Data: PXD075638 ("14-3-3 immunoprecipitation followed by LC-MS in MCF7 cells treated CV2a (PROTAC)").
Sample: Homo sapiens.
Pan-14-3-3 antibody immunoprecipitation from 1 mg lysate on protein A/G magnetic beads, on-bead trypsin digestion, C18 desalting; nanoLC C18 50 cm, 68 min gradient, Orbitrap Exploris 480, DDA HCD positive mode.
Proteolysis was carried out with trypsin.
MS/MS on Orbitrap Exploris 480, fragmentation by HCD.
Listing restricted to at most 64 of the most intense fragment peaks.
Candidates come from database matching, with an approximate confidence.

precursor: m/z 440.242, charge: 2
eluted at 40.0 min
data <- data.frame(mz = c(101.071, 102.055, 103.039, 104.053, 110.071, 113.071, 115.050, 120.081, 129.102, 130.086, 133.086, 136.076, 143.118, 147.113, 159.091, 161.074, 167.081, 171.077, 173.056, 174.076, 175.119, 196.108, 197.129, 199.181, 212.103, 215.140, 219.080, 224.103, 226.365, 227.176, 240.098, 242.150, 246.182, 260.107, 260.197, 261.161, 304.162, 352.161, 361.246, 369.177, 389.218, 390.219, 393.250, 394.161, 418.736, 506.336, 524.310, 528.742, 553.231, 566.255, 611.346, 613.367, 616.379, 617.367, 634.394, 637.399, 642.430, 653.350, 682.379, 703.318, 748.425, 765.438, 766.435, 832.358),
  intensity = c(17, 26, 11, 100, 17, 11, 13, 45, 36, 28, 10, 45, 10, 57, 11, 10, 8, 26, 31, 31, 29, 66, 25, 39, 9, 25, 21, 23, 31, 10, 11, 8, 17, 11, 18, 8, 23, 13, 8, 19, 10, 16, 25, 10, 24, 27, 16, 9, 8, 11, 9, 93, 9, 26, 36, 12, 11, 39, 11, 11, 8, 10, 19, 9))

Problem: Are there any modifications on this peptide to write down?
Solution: None.

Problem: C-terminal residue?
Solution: K, that is, lysine.

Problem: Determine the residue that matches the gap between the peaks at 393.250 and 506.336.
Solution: Difference 113.086, in line with leucine or isoleucine (L/I) (residue mass 113.084).

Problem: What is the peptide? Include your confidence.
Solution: GGMQIFVK (near certain, 99%)

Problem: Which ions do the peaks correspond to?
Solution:
104.053	imm(M)
147.113	y1
120.081	imm(F)
634.394	y5
129.102	y1-H2O
130.086	y1-NH3
506.336	y4
617.367	y5-NH3
393.250	y3
246.182	y2
101.071	imm(Q)
115.050	b2
765.438	y6
389.218	int(QIF)

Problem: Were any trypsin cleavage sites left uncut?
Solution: The peptide contains none.

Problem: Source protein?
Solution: Polyubiquitin-C (UBC, P0CG48), residues 75 to 82; number of other genes with the same peptide: 1.

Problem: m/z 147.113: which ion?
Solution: The ion at m/z 147.113 is y1, corresponding to the last residue (K), charge 1+.